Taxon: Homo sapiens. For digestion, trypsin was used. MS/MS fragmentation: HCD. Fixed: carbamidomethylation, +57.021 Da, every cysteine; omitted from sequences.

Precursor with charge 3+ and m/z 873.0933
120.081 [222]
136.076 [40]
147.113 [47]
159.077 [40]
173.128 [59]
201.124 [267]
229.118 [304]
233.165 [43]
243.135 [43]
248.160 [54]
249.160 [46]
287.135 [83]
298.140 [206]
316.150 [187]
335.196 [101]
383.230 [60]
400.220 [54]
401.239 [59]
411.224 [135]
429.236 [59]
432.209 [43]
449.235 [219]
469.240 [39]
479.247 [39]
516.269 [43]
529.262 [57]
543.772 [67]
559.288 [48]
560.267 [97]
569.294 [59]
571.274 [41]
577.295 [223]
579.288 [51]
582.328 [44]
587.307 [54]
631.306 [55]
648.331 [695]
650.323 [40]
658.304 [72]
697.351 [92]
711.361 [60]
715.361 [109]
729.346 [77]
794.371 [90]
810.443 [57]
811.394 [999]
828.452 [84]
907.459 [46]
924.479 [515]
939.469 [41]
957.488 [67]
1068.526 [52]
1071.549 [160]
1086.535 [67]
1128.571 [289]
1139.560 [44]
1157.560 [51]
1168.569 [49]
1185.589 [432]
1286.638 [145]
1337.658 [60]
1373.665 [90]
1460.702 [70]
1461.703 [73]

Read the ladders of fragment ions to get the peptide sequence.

The precursor has m/z 873.0933 and charge 3+, which gives a neutral mass of 2616.258 Da.

y series, C-terminal end first, starting from the mass of water plus a proton (19.018):
y1 147.113: +128.095 = K
y2 248.160: +101.047 = T
y3 335.196: +87.036 = S
y4 449.235: +114.039 = N
y5 577.295: +128.060 = Q
y6 648.331: +71.036 = A
y7 811.394: +163.063 = Y
y8 924.479: +113.085 = L/I
y9 1071.549: +147.070 = F
y10 1128.571: +57.022 = G
y11 1185.589: +57.018 = G
y12 1286.638: +101.049 = T
y13 1373.665: +87.027 = S
y14 1460.702: +87.037 = S
How far from the last y ion to MH+? 1156.56 = an unassigned stretch

b series, N-terminal end first, starting from the mass of a proton (1.007):
b2 229.118: +228.111 = perhaps D + L/I, or E + V, or M + P (order unknown)
b3 316.150: +87.032 = S
b4 429.236: +113.086 = L/I
b5 516.269: +87.033 = S
b6 587.307: +71.038 = A
b7 715.361: +128.054 = Q
b8 828.452: +113.091 = L/I
b9 957.488: +129.036 = E
b10 1086.535: +129.047 = E
b11 1157.560: +71.025 = A

Sequence with mass gaps: [228.111 Da]SLSAQLEEASSTGGFLYAQNSTK. I and L are not distinguished.

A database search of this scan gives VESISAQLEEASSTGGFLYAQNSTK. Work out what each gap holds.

Gap 228.111 -> VE (228.111)
The peptide's calculated mass is 2616.256 Da.

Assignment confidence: 99%
What each peak is: {"811.394": "y7", "648.331": "y6", "924.479": "y8", "1185.589": "y11", "229.118": "b2", "1128.571": "y10", "201.124": "a2", "577.295": "y5", "120.081": "F immonium", "449.235": "y4", "298.140": "b3-H2O", "316.150": "b3", "1071.549": "y9", "1286.638": "y12", "411.224": "b4-H2O", "715.361": "b7", "335.196": "y3", "560.267": "y5-NH3", "697.351": "b7-H2O", "1373.665": "y13", "794.371": "y7-NH3", "828.452": "b8", "287.135": "internal-SAQ", "1461.703": "y14 M+1", "1460.702": "y14", "957.488": "b9", "1086.535": "b10", "569.294": "b6-H2O", "429.236": "b4", "401.239": "a4", "810.443": "b8-H2O", "631.306": "y6-NH3", "587.307": "b6", "400.220": "internal-ISAQ", "248.160": "y2", "1068.526": "b10-H2O", "1157.560": "b11", "1168.569": "y11-NH3", "559.288": "y5-H2O", "147.113": "y1", "907.459": "y8-NH3", "1139.560": "b11-H2O", "432.209": "y4-NH3", "516.269": "b5", "243.135": "internal-LE", "159.077": "internal-SA", "136.076": "Y immonium"}